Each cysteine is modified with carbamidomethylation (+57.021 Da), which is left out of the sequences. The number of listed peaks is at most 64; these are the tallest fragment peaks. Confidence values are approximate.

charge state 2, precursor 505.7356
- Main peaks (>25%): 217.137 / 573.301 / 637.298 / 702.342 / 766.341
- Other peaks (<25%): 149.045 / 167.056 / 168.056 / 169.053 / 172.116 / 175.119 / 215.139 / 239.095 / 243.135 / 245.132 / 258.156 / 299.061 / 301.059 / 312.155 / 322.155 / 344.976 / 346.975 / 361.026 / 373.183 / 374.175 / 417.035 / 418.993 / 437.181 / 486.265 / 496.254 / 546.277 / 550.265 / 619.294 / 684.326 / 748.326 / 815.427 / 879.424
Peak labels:
y1 +R	175.12
y2 +M[Oxidation]	322.16
y3 +D	437.18
y4 +L	550.27
y5 +S	637.30
y6 +E	766.34
y7 +L	879.42
b2 +ML	245.13
b3 +E	374.18
y2-CH4SO	258.16
y3-CH4SO	373.18
y4-CH4SO	486.27
y5-CH4SO	573.30
y5-H2O	619.29
y6-CH4SO	702.34
y6-H2O	748.33
y7-CH4SO	815.43
a2	217.14
internal LE-CO	215.14
internal LE	243.14
Top candidate: MLESLDM[Oxidation]R
Match probability: 99%
Molecular formula: C40H71N11O15S2; Theoretical neutral mass: 1009.4573 Da; Mass error: -0.6 ppm; Bonds covered: 7 of 7; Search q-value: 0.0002; Source protein: RNA helicase (LOC118274820, A0A2H1VKS8); Species: Spodoptera frugiperda; Precursor neutral mass: 1009.457 Da; Order not fixed by the main ion series: none

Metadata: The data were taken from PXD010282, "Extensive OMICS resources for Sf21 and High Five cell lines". Organisms in this study: Spodoptera frugiperda and Trichoplusia ni. Experimental condition: strain: High Five; material: cells; extract: tryptic peptides, high pH reversed-phase prefractionated; method: MaxQuant Andromeda peak list, HCD FTMS. Proteins were cut into peptides with trypsin. Fragments with a clear isotope pattern were recalculated as singly charged ions.